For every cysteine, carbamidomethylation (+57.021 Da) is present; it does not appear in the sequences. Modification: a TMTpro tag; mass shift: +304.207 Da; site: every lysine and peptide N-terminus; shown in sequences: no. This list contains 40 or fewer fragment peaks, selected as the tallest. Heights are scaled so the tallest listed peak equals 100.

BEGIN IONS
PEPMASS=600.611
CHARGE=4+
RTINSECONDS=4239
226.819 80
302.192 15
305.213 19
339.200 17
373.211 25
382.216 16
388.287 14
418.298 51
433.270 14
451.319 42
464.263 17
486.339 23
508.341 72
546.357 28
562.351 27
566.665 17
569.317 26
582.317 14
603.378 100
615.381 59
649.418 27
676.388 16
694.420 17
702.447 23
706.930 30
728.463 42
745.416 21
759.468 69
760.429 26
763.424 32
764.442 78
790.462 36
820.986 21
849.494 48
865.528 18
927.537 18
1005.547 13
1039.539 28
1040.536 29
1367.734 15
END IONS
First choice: LQGVGIN(+0.98)DKHIEVIVR (99%)
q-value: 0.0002
Species: Bdellovibrio bacteriovorus
Ion assignments:
305.213 whole tag
418.298 b1
433.270 y7²⁺
486.339 y4
546.357 b2
566.665 y12³⁺
603.378 b3
615.381 y5
649.418 y8²⁺
702.447 b4
706.930 y9²⁺
728.463 y6
759.468 b5
764.442 y10²⁺
820.986 y11²⁺
849.494 y12²⁺
865.528 y7
927.537 y14²⁺

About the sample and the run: Protein digestion was performed with trypsin. The mass spectrometer was Orbitrap Fusion Lumos.